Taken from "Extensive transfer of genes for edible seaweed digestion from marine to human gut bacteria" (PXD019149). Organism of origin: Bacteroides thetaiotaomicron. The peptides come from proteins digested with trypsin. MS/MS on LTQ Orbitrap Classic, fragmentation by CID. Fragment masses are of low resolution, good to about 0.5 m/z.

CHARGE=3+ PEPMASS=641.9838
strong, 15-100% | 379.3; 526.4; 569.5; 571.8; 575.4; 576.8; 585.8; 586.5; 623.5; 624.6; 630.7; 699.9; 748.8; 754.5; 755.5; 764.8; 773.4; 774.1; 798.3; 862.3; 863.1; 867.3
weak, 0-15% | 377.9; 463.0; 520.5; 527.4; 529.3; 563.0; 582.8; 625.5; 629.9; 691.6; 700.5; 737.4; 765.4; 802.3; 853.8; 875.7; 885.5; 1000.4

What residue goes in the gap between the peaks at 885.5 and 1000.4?
A residue mass of 115.0, that of aspartate (D), matches the observed gap of 114.9.

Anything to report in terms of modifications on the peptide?
No, none.

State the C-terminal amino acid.
Arginine (R)

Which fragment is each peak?
y3 at 379.3, y4 at 526.4, y6 at 754.5, y6^2 at 377.9, y8^2 at 463.0, b8 at 885.5, b9 at 1000.4, b10^2 at 529.3, b11^2 at 585.8, b13^2 at 699.9, b14^2 at 773.4, b15^2 at 802.3, b16^2 at 875.7, y6-NH3 at 737.4, y9^2 or b10-H2O^2 at 520.5, y4 isotope at 527.4, y6 isotope at 755.5

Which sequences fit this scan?
ADVLHYSVDGLNNFGFR (confident, 99%)

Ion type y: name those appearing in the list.
y3, y4, y6 and y8.

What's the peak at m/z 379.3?
The annotation at m/z 379.3 is y3, which stands for the last 3 residues (GFR), charge 1+.